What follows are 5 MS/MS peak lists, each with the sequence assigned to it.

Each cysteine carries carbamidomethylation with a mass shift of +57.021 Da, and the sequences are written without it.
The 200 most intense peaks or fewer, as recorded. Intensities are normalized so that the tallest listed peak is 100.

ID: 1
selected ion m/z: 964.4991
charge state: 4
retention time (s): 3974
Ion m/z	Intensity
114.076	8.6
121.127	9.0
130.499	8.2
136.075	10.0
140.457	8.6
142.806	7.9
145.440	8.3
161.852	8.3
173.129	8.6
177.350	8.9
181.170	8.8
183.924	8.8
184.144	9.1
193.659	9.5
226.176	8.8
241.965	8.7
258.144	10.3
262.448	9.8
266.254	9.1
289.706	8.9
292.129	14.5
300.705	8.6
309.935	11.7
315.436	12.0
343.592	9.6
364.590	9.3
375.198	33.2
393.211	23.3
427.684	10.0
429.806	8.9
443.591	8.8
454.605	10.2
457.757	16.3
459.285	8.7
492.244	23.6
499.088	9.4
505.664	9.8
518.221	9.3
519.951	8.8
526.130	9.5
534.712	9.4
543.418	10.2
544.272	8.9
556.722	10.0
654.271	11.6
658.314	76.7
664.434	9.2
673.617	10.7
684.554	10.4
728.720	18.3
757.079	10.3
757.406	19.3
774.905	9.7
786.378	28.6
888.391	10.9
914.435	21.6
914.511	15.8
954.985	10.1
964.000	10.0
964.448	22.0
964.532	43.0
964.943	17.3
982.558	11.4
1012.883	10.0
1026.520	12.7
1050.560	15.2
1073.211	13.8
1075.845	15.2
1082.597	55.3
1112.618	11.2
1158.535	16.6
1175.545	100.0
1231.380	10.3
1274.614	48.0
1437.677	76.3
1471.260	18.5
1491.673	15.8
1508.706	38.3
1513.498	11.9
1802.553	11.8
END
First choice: GPVLSIRVCRDM(+15.99)ITRRSLGYAYVNFQQPADAER
Match probability: 90%
Matched intensity: 42%; Taxon: Homo sapiens; Order not shown by the fragments: G1-C9, R10-I13, T14-G19, N24-F25, P28-D30, A31-R33
Annotated peaks:
mz,ion
136.075,Imm-Y
258.144,int(SLG)
292.129,int(GYA)
375.198,y3
658.314,y6
728.720,b19^3+
757.406,b13^2+
786.378,y7
914.435,y8
982.558,b9
1158.535,y10-NH3
1175.545,y10
1274.614,y11
1437.677,y12
1471.260,b25^2+
1491.673,y13-NH3
1508.706,y13

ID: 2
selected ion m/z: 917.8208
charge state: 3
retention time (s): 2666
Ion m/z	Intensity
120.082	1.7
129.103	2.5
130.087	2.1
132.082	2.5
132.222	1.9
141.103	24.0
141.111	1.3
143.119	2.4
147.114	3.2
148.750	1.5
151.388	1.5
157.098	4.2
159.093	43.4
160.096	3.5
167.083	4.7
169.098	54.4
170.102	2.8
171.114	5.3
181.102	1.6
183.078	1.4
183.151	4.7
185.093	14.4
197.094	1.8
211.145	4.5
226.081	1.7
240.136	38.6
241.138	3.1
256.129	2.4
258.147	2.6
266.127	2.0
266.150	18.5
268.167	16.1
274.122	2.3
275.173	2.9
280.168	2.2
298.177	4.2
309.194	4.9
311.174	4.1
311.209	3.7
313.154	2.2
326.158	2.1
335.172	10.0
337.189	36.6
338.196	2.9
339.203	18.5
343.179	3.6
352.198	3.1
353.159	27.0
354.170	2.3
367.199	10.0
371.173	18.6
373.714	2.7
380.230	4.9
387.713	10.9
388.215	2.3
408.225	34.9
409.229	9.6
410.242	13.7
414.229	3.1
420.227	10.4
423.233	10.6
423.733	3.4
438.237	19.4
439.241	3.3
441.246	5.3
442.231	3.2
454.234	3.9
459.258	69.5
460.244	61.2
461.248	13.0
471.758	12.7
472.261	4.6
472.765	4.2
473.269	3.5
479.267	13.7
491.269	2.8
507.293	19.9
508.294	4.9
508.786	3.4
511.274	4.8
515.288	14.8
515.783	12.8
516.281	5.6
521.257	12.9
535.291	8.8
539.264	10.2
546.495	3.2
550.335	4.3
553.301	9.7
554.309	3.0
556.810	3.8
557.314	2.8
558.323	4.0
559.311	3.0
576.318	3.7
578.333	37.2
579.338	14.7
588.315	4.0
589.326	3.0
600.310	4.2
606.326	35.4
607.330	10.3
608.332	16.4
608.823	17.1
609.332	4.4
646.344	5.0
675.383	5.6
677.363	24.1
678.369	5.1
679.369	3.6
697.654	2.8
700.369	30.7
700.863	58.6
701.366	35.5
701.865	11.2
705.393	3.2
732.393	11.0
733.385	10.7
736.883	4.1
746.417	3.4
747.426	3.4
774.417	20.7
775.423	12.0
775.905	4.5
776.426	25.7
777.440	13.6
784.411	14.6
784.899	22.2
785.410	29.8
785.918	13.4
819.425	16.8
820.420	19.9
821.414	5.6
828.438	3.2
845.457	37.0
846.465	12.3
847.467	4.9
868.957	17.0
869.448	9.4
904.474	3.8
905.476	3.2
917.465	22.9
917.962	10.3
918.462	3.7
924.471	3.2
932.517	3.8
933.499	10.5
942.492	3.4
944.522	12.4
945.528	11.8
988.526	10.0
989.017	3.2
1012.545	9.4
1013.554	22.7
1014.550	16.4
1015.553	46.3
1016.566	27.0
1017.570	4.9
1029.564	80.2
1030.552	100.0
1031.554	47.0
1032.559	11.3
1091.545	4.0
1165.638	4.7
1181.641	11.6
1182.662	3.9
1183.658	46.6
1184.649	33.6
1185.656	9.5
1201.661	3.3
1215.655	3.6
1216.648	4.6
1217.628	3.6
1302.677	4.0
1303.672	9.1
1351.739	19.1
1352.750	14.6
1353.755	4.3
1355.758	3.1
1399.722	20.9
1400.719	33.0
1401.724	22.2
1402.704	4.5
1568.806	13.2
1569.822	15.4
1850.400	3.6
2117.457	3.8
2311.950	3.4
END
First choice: VAPAPAAPTPAAPAPAPSWPLSSSVPSQ(+0.98)K
Match probability: 99%
Matched intensity: 56%; Taxon: Homo sapiens; Order not shown by the fragments: V1-A2, P5-A6, P10-A11, P13-A14, P15-A16, P26-Q28
Annotated peaks:
mz,ion
129.103,y1-H2O
130.087,y1-NH3
141.103,int(AP-CO)
143.119,a2
147.114,y1
157.098,int(PS-CO)
159.093,Imm-W
160.096,Imm-W 13C
167.083,int(PS-H2O)
169.098,int(AP)
170.102,int(AP) 13C
171.114,b2
183.151,int(PL-CO)
185.093,int(PS)
211.145,int(PL)
240.136,int(APA)
241.138,int(APA) 13C
256.129,int(APS)
258.147,y2-H2O
266.150,int(PAP)
268.167,b3
274.122,int(SW)
280.168,int(PLS-H2O)
298.177,int(PLS)
311.174,int(APAA)
311.209,a4
337.189,int(APAP)
338.196,int(APAP) 13C
339.203,b4
367.199,y7^2+
371.173,int(PSW)
408.225,int(PAPAA)
409.229,int(PAPAA) 13C
438.237,int(PAAPT)
439.241,int(PAAPT) 13C
442.231,y4-H2O
460.244,y4
461.248,y4 13C
507.293,b6
508.294,b6 13C
515.783,y10^2+
516.281,y10^2+ 13C
535.291,int(PAAPTP)
539.264,int(PAPSW)
559.311,y5
578.333,b7
579.338,b7 13C
600.310,y11-NH3^2+
608.823,y11^2+
646.344,y6
675.383,b8
700.863,y13^2+
701.366,y13^2+ 13C
701.865,y13^2+ 13C2
733.385,y7
775.905,y15-H2O^2+
776.426,b9
784.899,y15^2+
820.420,y8
868.957,y17^2+
904.474,y18^2+
933.499,y9
944.522,b11
945.528,b11 13C
988.526,y20^2+
1012.545,y10-H2O
1015.553,b12
1030.552,y10
1031.554,y10 13C
1032.559,y10 13C2
1165.638,b14-H2O
1183.658,b14
1216.648,y11
1303.672,y12
1351.739,b16
1352.750,b16 13C
1353.755,b16 13C2
1400.719,y13
1401.724,y13 13C
1568.806,y15
1569.822,y15 13C

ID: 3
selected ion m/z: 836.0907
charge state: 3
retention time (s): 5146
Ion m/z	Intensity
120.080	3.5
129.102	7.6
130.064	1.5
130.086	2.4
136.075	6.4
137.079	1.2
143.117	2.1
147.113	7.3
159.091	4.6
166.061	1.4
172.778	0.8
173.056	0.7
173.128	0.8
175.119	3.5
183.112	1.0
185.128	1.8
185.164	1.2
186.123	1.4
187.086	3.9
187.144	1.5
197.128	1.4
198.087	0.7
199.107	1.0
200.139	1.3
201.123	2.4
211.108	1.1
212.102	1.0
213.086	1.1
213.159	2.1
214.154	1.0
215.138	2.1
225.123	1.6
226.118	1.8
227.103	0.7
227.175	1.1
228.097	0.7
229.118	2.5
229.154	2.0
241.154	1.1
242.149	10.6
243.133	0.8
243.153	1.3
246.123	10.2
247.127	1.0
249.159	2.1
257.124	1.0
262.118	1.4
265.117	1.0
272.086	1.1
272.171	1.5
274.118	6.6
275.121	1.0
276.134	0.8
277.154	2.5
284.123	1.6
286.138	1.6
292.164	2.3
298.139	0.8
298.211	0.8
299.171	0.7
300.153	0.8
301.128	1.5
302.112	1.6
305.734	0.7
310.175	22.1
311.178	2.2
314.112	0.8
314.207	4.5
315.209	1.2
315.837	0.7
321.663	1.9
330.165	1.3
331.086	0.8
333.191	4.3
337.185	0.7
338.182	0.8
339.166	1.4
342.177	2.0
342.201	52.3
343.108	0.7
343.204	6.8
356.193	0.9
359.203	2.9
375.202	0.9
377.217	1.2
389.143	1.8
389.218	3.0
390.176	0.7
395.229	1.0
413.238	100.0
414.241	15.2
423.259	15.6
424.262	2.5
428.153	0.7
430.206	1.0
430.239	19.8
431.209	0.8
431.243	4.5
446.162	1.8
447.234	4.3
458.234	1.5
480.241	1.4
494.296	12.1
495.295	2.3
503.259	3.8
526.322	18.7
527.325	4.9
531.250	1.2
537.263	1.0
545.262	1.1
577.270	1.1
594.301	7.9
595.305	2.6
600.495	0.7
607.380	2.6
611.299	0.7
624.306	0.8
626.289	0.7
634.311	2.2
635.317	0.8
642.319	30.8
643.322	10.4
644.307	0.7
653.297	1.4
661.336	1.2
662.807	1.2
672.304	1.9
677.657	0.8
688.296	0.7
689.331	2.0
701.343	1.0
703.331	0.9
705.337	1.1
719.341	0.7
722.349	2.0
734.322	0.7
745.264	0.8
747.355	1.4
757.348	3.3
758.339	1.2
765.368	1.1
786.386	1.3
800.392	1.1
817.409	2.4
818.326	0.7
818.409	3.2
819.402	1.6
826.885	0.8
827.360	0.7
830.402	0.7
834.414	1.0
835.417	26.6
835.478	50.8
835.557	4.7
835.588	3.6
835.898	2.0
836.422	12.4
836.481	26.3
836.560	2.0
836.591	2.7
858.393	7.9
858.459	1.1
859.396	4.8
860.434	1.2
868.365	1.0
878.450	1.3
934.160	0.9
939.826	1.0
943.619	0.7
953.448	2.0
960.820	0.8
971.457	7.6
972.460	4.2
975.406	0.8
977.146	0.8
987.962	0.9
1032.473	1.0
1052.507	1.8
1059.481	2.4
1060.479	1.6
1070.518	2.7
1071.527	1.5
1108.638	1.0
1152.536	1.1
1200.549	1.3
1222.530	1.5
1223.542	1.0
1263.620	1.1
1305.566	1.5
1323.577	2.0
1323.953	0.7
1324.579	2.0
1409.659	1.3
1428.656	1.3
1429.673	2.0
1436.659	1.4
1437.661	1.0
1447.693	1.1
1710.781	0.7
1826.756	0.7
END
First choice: SWDGLDSGKLYTLVLTDPDAPSR
Match probability: 90%
Matched intensity: 18%; Taxon: Homo sapiens; Order not shown by the fragments: S1-W2, L5-G8, K9-L15, P21-S22
Annotated peaks:
mz,ion
136.075,Imm-Y
137.079,Imm-Y 13C
159.091,Imm-W
175.119,y1
246.123,a2
247.127,a2 13C
274.118,b2
275.121,b2 13C
284.123,int(PDA)
286.138,int(DGL)
314.207,int(TLV)
315.209,int(TLV) 13C
321.663,y6^2+
330.165,int(LTD)
342.177,y3-NH3
359.203,y3
389.143,b3
428.153,b4-H2O
430.239,y4
431.243,y4 13C
446.162,b4
545.262,y5
624.306,y6-H2O
642.319,y6
643.322,y6 13C
757.348,y7
818.326,b8
830.402,parent-NH3^3+
858.393,y8
859.396,y8 13C

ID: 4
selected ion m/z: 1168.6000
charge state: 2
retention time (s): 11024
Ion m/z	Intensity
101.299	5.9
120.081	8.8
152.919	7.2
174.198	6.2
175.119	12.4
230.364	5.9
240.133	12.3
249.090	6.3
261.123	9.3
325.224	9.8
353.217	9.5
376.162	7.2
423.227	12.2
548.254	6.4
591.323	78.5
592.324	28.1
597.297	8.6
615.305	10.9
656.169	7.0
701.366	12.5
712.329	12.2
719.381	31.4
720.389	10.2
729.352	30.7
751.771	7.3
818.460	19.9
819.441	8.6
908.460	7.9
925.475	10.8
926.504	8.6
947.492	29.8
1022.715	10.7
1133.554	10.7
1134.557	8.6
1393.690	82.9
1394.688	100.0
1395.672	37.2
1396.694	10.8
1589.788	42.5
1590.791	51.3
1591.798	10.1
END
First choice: GISLFNNPVPYWEVQPATFR isolated at M+1
Match probability: 90%
Matched intensity: 79%; Taxon: Homo sapiens; Order not shown by the fragments: G1-N7, P8-V9, P10-Y11, P16-A17, T18-F19
Annotated peaks:
mz,ion
120.081,Imm-F
175.119,y1
240.133,b3-H2O
261.123,int(PY)
353.217,b4-H2O
376.162,int(FNN)
423.227,y3
591.323,y5
592.324,y5 13C
615.305,b6-NH3
701.366,y6-H2O
719.381,y6
720.389,y6 13C
729.352,b7-NH3
818.460,y7
925.475,b9-NH3
947.492,y8
1133.554,y9
1134.557,y9 13C
1393.690,y11
1394.688,y11 13C
1589.788,y13
1590.791,y13 13C
1591.798,y13 13C2

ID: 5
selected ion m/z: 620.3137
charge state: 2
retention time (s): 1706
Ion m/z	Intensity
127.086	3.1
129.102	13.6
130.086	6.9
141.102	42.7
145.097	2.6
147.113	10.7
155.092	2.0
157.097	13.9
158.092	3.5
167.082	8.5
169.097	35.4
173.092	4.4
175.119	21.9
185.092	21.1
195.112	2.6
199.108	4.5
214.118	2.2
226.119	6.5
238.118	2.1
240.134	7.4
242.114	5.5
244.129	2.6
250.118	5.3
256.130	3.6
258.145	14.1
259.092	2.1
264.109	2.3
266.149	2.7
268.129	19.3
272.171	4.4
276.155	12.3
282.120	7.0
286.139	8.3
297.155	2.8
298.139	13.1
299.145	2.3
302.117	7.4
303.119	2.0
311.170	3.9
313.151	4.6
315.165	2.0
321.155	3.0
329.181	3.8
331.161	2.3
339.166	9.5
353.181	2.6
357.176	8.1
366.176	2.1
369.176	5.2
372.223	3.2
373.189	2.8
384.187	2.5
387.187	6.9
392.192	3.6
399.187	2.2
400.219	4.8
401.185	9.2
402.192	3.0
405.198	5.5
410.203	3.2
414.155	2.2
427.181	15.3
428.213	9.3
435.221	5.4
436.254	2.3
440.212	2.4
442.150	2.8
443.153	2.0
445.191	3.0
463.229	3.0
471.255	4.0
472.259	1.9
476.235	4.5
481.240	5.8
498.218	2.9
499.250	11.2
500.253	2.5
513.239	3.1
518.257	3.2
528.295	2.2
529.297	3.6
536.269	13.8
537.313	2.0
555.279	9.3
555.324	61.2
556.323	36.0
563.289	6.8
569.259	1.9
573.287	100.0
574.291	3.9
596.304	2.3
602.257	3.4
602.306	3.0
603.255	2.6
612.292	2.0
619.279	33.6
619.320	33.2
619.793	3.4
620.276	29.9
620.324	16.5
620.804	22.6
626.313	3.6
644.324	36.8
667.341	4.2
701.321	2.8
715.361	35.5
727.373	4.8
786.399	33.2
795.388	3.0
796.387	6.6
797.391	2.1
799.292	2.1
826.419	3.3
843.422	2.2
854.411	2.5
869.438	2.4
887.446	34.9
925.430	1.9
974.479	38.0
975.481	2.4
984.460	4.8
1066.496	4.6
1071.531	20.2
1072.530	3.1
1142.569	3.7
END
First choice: PAPSTAAAPAEEK
Match probability: 99%
Matched intensity: 59%; Taxon: Homo sapiens; Order not shown by the fragments: none
Annotated peaks:
mz,ion
129.102,y1-H2O
130.086,y1-NH3
141.102,a2
145.097,int(TA-CO)
147.113,y1
157.097,int(PS-CO)
167.082,int(PS-H2O)
169.097,b2
173.092,int(TA)
185.092,int(PS)
214.118,int(AAA)
226.119,int(TAA-H2O)
238.118,int(APS-H2O)
240.134,int(AAP)
244.129,int(TAA)
256.130,int(APS)
258.145,y2-H2O
259.092,int(EE)
266.149,b3
268.129,int(PST-H2O)
276.155,y2
286.139,int(PST)
298.139,int(PAE)
299.145,int(PAE) 13C
311.170,int(AAAP)
315.165,int(TAAA)
331.161,int(STAA)
353.181,b4
357.176,int(APST)
369.176,int(APAE)
387.187,y3-H2O
405.198,y3
427.181,int(PAEE)
428.213,int(PSTAA)
435.221,y9-H2O^2+
476.235,y4
499.250,int(PSTAAA)
500.253,int(PSTAAA) 13C
536.269,y11^2+
555.279,y5-H2O
573.287,y5
574.291,y5 13C
596.304,b7
626.313,y6-H2O
644.324,y6
667.341,b8
715.361,y7
786.399,y8
869.438,y9-H2O
887.446,y9
974.479,y10
975.481,y10 13C
1071.531,y11
1072.530,y11 13C
1142.569,y12

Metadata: The sample is from Homo sapiens. Fragmentation mode: HCD.